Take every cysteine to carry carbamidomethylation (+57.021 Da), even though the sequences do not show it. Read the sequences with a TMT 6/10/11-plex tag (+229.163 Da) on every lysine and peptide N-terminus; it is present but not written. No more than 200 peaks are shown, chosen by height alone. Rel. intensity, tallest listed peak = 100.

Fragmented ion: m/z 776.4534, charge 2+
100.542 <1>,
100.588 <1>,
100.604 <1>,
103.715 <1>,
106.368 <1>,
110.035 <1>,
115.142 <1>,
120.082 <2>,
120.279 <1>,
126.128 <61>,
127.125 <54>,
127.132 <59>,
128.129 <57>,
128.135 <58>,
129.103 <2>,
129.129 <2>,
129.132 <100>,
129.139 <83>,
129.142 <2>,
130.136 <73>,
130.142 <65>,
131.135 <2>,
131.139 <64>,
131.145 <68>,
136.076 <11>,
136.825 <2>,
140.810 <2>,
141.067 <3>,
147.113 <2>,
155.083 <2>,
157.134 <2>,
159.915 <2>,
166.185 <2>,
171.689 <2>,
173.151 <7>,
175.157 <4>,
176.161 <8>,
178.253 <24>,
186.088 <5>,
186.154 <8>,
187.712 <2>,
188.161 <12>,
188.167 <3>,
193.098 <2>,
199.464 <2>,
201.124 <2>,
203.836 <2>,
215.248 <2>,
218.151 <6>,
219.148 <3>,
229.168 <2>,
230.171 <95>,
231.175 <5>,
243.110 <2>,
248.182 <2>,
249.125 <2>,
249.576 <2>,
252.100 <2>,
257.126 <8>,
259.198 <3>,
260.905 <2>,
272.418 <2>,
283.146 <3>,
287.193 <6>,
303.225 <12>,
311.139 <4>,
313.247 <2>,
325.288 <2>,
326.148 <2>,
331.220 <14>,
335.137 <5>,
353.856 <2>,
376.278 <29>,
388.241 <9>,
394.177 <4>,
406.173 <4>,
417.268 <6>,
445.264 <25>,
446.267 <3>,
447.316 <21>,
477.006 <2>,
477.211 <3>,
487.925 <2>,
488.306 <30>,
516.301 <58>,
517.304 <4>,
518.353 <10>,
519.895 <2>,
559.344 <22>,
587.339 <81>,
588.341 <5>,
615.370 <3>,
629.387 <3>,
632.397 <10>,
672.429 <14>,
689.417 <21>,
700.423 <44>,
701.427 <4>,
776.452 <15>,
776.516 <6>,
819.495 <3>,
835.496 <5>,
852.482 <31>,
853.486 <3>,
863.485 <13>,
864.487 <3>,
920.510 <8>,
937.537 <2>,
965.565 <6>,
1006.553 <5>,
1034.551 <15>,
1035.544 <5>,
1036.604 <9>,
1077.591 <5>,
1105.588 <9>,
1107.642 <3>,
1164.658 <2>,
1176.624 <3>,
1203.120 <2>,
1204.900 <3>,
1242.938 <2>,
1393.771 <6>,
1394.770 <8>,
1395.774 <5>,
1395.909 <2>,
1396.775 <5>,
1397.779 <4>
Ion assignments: 376.278: y1 +K, 447.316: y2 +A, 518.353: y3 +A, 632.397: y4 +N, 689.417: y5 +G, 852.482: y6 +Y, 965.565: y7 +I, 1036.604: y8 +A, 1107.642: y9 +A, 1164.658: y10 +G, 331.220: b1 +T, 388.241: b2 +G, 445.264: b3 +G, 516.301: b4 +A, 587.339: b5 +A, 700.423: b6 +I, 863.485: b7 +Y, 920.510: b8 +G, 1034.551: b9 +N, 1105.588: b10 +A, 1176.624: b11 +A, 615.370: y4-NH3, 303.225: a1, 417.268: a3, 488.306: a4, 559.344: a5, 672.429: a6, 835.496: a7, 1006.553: a9, 1077.591: a10, 776.452: prec++, 186.088: NA internal, 243.110: GNA internal, 257.126: NAA internal, 335.137: YGN internal, 406.173: YGNA internal, 136.076: Y immonium, 230.171: whole tag, 126.128: reporter ion, 127.125: reporter ion, 127.132: reporter ion, 128.129: reporter ion, 128.135: reporter ion, 129.129: reporter ion, 129.132: reporter ion, 129.139: reporter ion, 129.142: reporter ion, 130.136: reporter ion, 130.142: reporter ion, 131.135: reporter ion, 131.139: reporter ion, 131.145: reporter ion, 231.175: whole tag iso1, 446.267: b3 iso1, 517.304: b4 iso1, 588.341: b5 iso1, 701.427: b6 iso1, 853.486: y6 iso1, 864.487: b7 iso1
Interpretation: TGGAAIYGNAAK - very high
Calculated monoisotopic mass: 1550.8822 Da | Error: +6.4 ppm | Share of listed intensity explained: 87% | Protein: Extracellular ligand-binding receptor (Dhaf_4926, B8G0I4) | Residues: 56-67 | Protein's organism: Desulfitobacterium hafniense | Residues the ladder does not order: none

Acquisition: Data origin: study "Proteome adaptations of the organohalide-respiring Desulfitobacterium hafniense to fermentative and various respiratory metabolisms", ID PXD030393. In terms of species, the sample is from Desulfitobacterium hafniense DCB-2. Experimental condition: strain: DCB-2; material: cells; extract: OFF-Gel peptide fraction; fraction: 12. enzyme=trypsin. The mass spectrometer used was Orbitrap Fusion Lumos, with HCD as the fragmentation method.